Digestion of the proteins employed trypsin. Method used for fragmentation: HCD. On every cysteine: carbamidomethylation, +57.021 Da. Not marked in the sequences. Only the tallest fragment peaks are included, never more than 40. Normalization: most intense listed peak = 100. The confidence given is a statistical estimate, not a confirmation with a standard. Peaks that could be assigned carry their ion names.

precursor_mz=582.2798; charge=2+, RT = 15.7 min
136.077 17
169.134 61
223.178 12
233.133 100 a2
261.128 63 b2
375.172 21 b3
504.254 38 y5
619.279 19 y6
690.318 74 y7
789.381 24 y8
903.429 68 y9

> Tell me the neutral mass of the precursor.
1162.545 Da = 2 × (m/z − 1.00728).

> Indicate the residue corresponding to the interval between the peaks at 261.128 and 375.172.
Gap: 114.044 | Match: asparagine (N) | Residue mass: 114.043

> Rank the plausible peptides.
M(+15.99)LNVADNSGAR - 0.99

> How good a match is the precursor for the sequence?
The theoretical m/z is 582.2773, which gives an error of +4.3 ppm.

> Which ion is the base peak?
Identity of m/z 233.133: a2 - the first 2 residues (ML), charge 1+, minus CO.